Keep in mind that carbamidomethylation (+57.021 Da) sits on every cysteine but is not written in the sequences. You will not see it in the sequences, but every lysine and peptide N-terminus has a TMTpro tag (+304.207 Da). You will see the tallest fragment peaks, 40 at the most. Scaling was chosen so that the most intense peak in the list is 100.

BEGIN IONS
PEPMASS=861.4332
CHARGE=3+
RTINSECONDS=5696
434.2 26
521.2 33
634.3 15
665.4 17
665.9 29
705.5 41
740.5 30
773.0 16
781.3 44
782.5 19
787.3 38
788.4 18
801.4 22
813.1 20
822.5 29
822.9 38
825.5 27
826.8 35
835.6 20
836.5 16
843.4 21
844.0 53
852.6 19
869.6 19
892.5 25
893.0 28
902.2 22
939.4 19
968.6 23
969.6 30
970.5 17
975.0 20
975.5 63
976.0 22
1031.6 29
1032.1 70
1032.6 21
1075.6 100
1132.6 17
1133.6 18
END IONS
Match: LAANPDFVYGGYASAFLSSDGR
Est. probability: 0.90
Modified residues: only the fixed ones; Molecular formula: C111[13C]7H173N27[15N]2O36; Precursor error: +0.2 ppm; Matched intensity: 33%; Protein: ABC transporter (Iron.B12.siderophore.hemin), periplasmic substrate-binding component (KY5_3052c, A0A291Q8E2); Location: 116-137; Residues whose order the peaks leave open: L1-V8, Y9-G11, S19-R22
Identified fragments:
- y4, 434.2
- y5, 521.2
- y6, 634.3
- b11++, 705.5
- y7, 781.3
- y7 isotope, 782.5
- b12++, 787.3
- b13++, 822.9
- y8, 852.6
- b15-H2O++, 892.5
- y9, 939.4
- b16++, 975.0
- b17++, 1031.6
- b8, 1132.6

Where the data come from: The sample is from Streptomyces formicae. Experimental condition: material: whole-cell biomass; medium: SFM agar; time: 5 days growth. The peptides result from digestion with trypsin. Which instrument and fragmentation? Orbitrap Eclipse and CID. Fragment m/z values are accurate only to about 0.5.